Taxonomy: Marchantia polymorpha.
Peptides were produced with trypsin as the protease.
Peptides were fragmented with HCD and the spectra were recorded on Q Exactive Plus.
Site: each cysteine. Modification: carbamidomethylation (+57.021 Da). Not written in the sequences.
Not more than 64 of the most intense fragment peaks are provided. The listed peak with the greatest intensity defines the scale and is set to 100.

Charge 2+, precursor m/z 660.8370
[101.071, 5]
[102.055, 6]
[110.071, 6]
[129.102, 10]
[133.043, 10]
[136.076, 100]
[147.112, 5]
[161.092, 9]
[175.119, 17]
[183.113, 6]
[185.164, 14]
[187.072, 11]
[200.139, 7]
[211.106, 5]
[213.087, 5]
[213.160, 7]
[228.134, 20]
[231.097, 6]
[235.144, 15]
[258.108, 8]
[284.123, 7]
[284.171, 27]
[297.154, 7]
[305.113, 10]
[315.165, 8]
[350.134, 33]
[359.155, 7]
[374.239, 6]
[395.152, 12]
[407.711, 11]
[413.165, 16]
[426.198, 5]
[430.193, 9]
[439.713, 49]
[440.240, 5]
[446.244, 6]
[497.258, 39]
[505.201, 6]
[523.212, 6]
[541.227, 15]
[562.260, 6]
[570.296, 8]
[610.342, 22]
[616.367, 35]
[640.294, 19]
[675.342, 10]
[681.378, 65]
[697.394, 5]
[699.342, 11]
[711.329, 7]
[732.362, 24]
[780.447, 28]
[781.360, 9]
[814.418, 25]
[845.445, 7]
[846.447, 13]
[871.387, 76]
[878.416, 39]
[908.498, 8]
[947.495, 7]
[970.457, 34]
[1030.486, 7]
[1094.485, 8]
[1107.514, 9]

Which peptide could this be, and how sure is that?
[-17.0265]-QATEQVAIGGHAR (confidence 99%)

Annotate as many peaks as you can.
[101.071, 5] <Q immonium>
[102.055, 6] <E immonium>
[110.071, 6] <H immonium>
[129.102, 10] <none>
[133.043, 10] <none>
[136.076, 100] <none>
[147.112, 5] <none>
[161.092, 9] <none>
[175.119, 17] <y1+>
[183.113, 6] <none>
[185.164, 14] <none>
[187.072, 11] <none>
[200.139, 7] <none>
[211.106, 5] <none>
[213.087, 5] <none>
[213.160, 7] <none>
[228.134, 20] <internal-IGG>
[231.097, 6] <none>
[235.144, 15] <none>
[258.108, 8] <none>
[284.123, 7] <b3+>
[284.171, 27] <none>
[297.154, 7] <none>
[305.113, 10] <none>
[315.165, 8] <none>
[350.134, 33] <none>
[359.155, 7] <internal-TEQ>
[374.239, 6] <none>
[395.152, 12] <b4-H2O+>
[407.711, 11] <none>
[413.165, 16] <b4+>
[426.198, 5] <none>
[430.193, 9] <internal-ATEQ>
[439.713, 49] <none>
[440.240, 5] <y4+>
[446.244, 6] <y9-NH3++>
[497.258, 39] <y5+>
[505.201, 6] <none>
[523.212, 6] <b5-H2O+>
[541.227, 15] <b5+>
[562.260, 6] <none>
[570.296, 8] <none>
[610.342, 22] <y6+>
[616.367, 35] <none>
[640.294, 19] <b6+>
[675.342, 10] <none>
[681.378, 65] <y7+>
[697.394, 5] <none>
[699.342, 11] <none>
[711.329, 7] <b7+>
[732.362, 24] <none>
[780.447, 28] <y8+>
[781.360, 9] <none>
[814.418, 25] <none>
[845.445, 7] <none>
[846.447, 13] <none>
[871.387, 76] <none>
[878.416, 39] <none>
[908.498, 8] <y9+>
[947.495, 7] <none>
[970.457, 34] <none>
[1030.486, 7] <none>
[1094.485, 8] <none>
[1107.514, 9] <none>

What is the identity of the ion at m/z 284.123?
Peak m/z 284.123 -> b3+: the first 3 residues (QAT), charge 1+.

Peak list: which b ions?
b3, b4, b5, b6 and b7.

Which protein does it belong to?
NAD(+) diphosphatase (Mp_1g00430, A0AAF6AJY5), residues 193 to 205.